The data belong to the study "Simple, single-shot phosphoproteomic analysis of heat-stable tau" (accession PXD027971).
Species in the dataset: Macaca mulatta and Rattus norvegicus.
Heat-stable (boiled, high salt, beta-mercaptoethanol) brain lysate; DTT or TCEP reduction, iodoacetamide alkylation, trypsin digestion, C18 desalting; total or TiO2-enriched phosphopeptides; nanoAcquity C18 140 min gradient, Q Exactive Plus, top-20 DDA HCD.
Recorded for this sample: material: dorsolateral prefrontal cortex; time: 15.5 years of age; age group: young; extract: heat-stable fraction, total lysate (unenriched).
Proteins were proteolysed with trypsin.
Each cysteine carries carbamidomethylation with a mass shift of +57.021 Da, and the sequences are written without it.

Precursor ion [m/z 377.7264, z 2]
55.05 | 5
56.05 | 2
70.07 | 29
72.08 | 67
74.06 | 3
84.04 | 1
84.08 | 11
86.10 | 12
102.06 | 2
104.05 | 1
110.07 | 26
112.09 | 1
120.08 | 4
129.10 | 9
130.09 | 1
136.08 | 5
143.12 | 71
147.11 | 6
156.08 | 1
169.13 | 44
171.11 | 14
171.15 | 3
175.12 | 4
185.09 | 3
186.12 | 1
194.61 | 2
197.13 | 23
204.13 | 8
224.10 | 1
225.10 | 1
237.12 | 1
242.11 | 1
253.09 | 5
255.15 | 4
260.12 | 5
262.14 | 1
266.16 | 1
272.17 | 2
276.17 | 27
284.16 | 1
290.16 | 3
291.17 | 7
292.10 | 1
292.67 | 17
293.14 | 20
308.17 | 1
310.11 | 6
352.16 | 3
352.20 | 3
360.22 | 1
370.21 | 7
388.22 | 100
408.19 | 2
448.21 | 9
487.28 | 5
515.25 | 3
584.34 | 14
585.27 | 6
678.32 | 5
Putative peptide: AVPVPSGK, probability 0.99
Chemical formula: C34H59N9O10 | Calculated monoisotopic mass: 753.4385 Da | Error: -0.3 ppm | Matched intensity: 71% | Bonds covered: 6 of 7 | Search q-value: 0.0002 | Protein's organism: Macaca mulatta
Interpreted peaks:
- immonium P, 70.07
- immonium V, 72.08
- immonium K-NH3, 84.08
- y1-H2O+, 129.10
- y1-NH3+, 130.09
- a2+, 143.12
- y1+, 147.11
- int. VP-CO, 169.13
- b2+, 171.11
- int. PS, 185.09
- y2-H2O+, 186.12
- y4++, 194.61
- int. VP, 197.13
- y2+, 204.13
- int. PSG-H2O, 224.10
- int. PSG, 242.11
- y6-NH3++, 284.16
- y3+, 291.17
- y6++, 292.67
- y4-H2O+, 370.21
- y4+, 388.22
- y5+, 487.28
- y6+, 584.34